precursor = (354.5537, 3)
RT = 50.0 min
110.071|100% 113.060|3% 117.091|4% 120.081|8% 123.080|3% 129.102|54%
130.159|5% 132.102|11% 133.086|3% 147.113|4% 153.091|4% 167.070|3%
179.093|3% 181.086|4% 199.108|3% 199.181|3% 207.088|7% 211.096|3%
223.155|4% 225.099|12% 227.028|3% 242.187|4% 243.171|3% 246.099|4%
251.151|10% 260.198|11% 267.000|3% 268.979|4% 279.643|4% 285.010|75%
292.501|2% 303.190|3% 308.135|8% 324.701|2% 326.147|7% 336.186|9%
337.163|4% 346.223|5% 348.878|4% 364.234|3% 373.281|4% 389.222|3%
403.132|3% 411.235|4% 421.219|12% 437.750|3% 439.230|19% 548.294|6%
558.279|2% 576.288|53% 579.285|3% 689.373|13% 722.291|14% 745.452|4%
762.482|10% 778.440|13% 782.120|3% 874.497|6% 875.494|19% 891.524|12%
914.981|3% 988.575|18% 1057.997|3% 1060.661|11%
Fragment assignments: 132.102 -> y(1), 260.198 -> y(2), 373.281 -> y(3), 225.099 -> b(2), 326.147 -> b(3), 439.230 -> b(4), 576.288 -> b(5), 689.373 -> b(6), 242.187 -> y(2)-H2O, 243.171 -> y(2)-NH3, 207.088 -> b(2)-H2O, 308.135 -> b(3)-H2O, 421.219 -> b(4)-H2O, 558.279 -> b(5)-H2O, 279.643 -> b(5)-H2O++, 336.186 -> b(6)-H2O++, 411.235 -> a(4), 548.294 -> a(5), 348.878 -> p-NH3+++, 223.155 -> internal IH-CO, 251.151 -> internal IH, 364.234 -> internal IHL, 110.071 -> imm. H
Putative peptide: HSTIHLLKL
Chance of being right: 99%
Modified residues: none
Calculated monoisotopic mass: 1060.6393 Da
Explained intensity: 48%
Bond coverage: 7 of 8
Source protein: Switch-associated protein 70 (SWAP70, Q9UH65)
Residues: 302-310
Order not fixed by the main ion series: H1-S2

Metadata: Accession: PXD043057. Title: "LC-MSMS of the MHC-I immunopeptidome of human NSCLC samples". The sample derives from Homo sapiens. The sample: material: lung tumor tissue; clinical group: non-small cell lung carcinoma; extract: MHC class I immunoprecipitation (W6/32), eluted peptides. The workflow contained no protease digestion step. Mass spectrometer: orbitrap.